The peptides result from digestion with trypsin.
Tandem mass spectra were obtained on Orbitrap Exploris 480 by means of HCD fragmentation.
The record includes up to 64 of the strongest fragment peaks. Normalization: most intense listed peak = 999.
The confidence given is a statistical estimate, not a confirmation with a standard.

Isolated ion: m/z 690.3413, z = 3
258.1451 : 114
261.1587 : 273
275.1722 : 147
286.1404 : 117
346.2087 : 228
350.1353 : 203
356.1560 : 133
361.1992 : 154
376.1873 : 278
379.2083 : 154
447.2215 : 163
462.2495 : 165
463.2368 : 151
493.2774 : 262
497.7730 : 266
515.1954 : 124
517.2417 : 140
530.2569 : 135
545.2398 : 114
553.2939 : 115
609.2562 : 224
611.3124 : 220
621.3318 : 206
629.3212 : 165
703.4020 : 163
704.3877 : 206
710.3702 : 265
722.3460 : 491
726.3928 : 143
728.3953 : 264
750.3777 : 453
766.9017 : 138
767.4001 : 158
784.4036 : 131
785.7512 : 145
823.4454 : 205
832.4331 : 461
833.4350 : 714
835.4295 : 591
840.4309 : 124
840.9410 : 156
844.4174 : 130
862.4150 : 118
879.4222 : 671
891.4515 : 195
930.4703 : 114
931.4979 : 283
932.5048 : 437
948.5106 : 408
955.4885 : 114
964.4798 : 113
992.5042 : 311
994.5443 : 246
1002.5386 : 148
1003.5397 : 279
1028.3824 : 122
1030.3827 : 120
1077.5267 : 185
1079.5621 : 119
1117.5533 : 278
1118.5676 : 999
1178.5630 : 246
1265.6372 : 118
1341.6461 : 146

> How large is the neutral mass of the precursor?
It comes to 2068.002 Da, via (m/z − 1.00728) × 3.

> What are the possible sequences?
AGVNTSVVYGELEEQFAQK
Assignment confidence: 99%

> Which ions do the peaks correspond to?
| m/z | ion |
|---|---|
| 258.1451 | y2-17 |
| 275.1722 | y2 |
| 346.2087 | y3 |
| 350.1353 | internal YGE |
| 493.2774 | y4 |
| 530.2569 | b6 |
| 611.3124 | b7-18 |
| 621.3318 | y5 |
| 629.3212 | b7 |
| 728.3953 | b8 |
| 750.3777 | y6 |
| 879.4222 | y7 |
| 891.4515 | b9 |
| 930.4703 | b10-18 |
| 992.5042 | y8 |
| 1077.5267 | b11 |
| 1178.5630 | y10 |
| 1341.6461 | y11 |
Probably mixed in: LFDAVEQLTWR, charge 2, m/z 689.36; its peaks: b2 261.1587, y2 361.1992, b3 376.1873, b4 447.2215, y3 462.2495, y6 832.4331, y7 931.4979, y8 1002.5386